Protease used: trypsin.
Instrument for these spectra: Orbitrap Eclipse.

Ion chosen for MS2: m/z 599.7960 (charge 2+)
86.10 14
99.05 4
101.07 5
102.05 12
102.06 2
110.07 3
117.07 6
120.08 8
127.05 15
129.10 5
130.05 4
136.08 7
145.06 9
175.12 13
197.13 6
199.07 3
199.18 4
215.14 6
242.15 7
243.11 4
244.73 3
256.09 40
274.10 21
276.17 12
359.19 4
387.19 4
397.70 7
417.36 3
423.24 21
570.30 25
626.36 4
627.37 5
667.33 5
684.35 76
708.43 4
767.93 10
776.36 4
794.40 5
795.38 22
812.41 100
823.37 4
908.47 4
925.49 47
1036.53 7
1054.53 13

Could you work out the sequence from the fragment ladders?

Precursor m/z 599.7960, charge 2+, neutral mass 1197.577 Da.

y series, read from the C-terminus, beginning at water plus a proton (19.018):
y1 175.12: +156.10 = R
y2 276.17: +101.05 = T
y3 423.24: +147.07 = F
y4 570.30: +147.06 = F
y5 684.35: +114.05 = N
y6 812.41: +128.06 = Q
y7 925.49: +113.08 = L/I
y8 1054.53: +129.04 = E
Subtract the last y ion from the whole peptide (MH+): 144.05 = tentatively G + S, order unknown

b-ion ladder, read starting at the N-terminus, from a single proton (1.007):
b2 145.06: +144.05 = tentatively G + S, order unknown
b3 274.10: +129.04 = E
b4 387.19: +113.09 = L/I
b? 776.36: +389.17 = an unassigned stretch
MH+ - H2O - last b ion: 404.21 = an unassigned stretch

That gives <144.05>ELQNFFTR; these steps do not settle the rest. Mass does not tell L from I, so L stands for either.

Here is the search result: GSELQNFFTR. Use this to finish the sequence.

GS accounts for the 144.05 gap (calc. 144.053).
The whole peptide comes to 1197.578 Da, against 1197.577 measured.

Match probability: 99%
Peak annotations: 86.10 L/I immonium | 101.07 Q immonium | 102.05 E immonium | 117.07 a2 | 120.08 F immonium | 127.05 b2-H2O | 145.06 b2 | 175.12 y1 | 242.15 int. LQ | 243.11 int. QN | 256.09 b3-H2O | 274.10 b3 | 276.17 y2 | 359.19 a4 | 387.19 b4 | 397.70 y6-H2O++ | 423.24 y3 | 570.30 y4 | 667.33 y5-NH3 | 684.35 y5 | 776.36 b7 | 794.40 y6-H2O | 795.38 y6-NH3 | 812.41 y6 | 908.47 y7-NH3 | 925.49 y7 | 1036.53 y8-H2O | 1054.53 y8